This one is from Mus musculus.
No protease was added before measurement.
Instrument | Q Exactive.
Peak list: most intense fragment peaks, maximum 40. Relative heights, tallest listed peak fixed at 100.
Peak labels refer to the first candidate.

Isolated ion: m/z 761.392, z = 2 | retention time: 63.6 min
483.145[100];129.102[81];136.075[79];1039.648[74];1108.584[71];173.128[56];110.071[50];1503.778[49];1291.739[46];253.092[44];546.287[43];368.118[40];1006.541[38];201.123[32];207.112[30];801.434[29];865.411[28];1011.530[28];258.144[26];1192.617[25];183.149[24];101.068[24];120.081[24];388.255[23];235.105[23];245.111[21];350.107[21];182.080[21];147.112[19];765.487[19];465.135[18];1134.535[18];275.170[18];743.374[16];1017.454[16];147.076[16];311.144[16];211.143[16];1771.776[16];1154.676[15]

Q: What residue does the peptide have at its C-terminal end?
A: K, that is, lysine.

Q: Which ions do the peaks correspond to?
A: 147.11 (y1 +K), 275.17 (y2 +Q), 388.26 (y3 +L), 1039.65 (y9), 1154.68 (y10 +D), 1291.74 (y11 +H), 368.12 (b3 +DDH), 483.15 (b4 +D), 1134.54 (b10), 129.10 (y1-18), 258.14 (y2-17), 350.11 (b3-18), 465.14 (b4-18), 1017.45 (b9-18), 110.07 (H immonium)

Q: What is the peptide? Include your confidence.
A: DDHDPVDKIVLQK
Probability correct: 90%